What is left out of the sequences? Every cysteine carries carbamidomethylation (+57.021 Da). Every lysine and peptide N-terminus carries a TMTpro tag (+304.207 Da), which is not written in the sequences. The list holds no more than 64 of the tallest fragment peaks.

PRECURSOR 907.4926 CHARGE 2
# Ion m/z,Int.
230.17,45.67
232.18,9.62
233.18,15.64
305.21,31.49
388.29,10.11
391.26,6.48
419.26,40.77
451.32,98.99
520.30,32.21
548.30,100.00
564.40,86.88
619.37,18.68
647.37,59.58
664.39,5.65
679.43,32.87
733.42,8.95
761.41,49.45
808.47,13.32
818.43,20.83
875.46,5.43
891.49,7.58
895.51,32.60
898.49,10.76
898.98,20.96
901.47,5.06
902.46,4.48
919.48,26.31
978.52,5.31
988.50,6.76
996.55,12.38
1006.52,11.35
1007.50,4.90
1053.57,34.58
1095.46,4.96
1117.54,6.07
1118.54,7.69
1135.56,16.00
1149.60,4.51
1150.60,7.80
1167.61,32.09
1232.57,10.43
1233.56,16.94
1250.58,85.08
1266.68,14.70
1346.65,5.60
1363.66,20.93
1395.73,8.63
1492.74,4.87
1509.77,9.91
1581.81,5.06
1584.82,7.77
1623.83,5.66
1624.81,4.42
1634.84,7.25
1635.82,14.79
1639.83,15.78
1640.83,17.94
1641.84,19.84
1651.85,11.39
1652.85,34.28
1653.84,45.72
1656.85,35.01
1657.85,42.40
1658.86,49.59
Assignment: NEVNGTSEDIK (firm, 99%)
Mods: only the fixed ones
Formula: C64[13C]14H130N16[15N]4O28
Precursor error: -0.4 ppm
Share of listed intensity explained: 70%
Bond coverage: 10 of 10
Protein match: Luc7-like protein 3 (LUC7L3, O95232)
Location: 414-424
Observed mass: 1812.971 Da
Labelled peaks:
cleaved tag	305.21
a1	391.26
b1	419.26
y1	451.32
a2	520.30
b2	548.30
y2	564.40
a3	619.37
b3	647.37
y3	679.43
a4	733.42
b4	761.41
y4	808.47
b5	818.43
a6	891.49
y5	895.51
precursor-H2O++	898.49
precursor-NH3++	898.98
b6-H2O	901.47
b6-NH3	902.46
b6	919.48
a7	978.52
b7-H2O	988.50
y6	996.55
b7	1006.52
y7	1053.57
b8-H2O	1117.54
b8-NH3	1118.54
b8	1135.56
y8-H2O	1149.60
y8-NH3	1150.60
y8	1167.61
b9-H2O	1232.57
b9-NH3	1233.56
b9	1250.58
y9	1266.68
b10-NH3	1346.65
b10	1363.66
y10	1395.73

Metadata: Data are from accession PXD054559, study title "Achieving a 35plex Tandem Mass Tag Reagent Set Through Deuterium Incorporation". The specimen is from Homo sapiens. Protease: trypsin. The spectra were recorded with HCD fragmentation.